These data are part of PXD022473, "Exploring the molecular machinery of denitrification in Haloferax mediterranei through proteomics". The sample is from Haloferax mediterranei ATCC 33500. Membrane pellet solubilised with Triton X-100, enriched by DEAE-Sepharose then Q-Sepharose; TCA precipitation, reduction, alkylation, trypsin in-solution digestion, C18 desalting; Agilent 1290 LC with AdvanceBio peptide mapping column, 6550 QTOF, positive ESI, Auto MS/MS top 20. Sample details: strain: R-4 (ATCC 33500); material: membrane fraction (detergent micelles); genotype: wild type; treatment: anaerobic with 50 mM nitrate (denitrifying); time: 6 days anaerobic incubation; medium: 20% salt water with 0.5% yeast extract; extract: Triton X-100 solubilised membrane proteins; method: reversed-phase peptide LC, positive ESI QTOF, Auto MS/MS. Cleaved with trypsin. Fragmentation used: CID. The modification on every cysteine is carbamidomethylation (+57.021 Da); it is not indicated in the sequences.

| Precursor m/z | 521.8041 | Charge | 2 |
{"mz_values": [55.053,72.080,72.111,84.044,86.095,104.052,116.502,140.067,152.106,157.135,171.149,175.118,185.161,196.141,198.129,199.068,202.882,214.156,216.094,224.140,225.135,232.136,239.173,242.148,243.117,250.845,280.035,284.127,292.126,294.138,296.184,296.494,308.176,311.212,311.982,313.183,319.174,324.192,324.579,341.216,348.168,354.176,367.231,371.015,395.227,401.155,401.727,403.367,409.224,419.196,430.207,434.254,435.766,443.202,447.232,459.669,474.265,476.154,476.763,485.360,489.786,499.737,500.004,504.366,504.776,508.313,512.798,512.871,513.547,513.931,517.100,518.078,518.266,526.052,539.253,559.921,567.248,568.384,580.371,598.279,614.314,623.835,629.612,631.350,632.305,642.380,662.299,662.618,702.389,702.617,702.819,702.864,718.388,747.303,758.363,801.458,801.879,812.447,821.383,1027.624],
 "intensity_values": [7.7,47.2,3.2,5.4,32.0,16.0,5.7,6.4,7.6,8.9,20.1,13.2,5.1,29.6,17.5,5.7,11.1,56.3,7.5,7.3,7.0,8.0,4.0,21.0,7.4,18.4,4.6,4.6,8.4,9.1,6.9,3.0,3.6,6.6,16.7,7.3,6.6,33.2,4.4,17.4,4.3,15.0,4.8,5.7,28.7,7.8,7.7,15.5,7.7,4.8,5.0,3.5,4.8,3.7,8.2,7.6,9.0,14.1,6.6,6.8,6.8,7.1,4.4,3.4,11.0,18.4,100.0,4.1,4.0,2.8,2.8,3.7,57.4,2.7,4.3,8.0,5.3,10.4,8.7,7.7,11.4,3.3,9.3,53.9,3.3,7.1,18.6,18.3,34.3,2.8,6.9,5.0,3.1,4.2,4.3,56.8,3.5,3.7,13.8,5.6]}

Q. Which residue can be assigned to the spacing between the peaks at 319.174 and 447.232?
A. Difference 128.058, in line with glutamine (Q) (residue mass 128.059).

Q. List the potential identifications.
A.
1) QIVALAQSGR (very strong, 99%)

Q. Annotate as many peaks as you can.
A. 72.080 = V immonium | 84.044 = Q-NH3 immonium | 86.095 = L/I immonium | 175.118 = y_1 | 214.156 = a_2 | 224.140 = b_2-H2O | 232.136 = y_2 | 242.148 = b_2 | 319.174 = y_3 | 324.192 = b_3-NH3 | 341.216 = b_3 | 395.227 = b_4-NH3 | 430.207 = y_4-NH3 | 447.232 = y_4 | 508.313 = b_5-NH3 | 512.798 = parent-H2O²⁺ | 518.266 = y_5 | 614.314 = y_6-NH3 | 631.350 = y_6 | 702.389 = y_7 | 801.458 = y_8

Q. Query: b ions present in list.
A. b2 and b3.

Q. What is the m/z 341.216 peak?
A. At m/z 341.216: b_3, corresponding to the first 3 residues (QIV), charge 1+.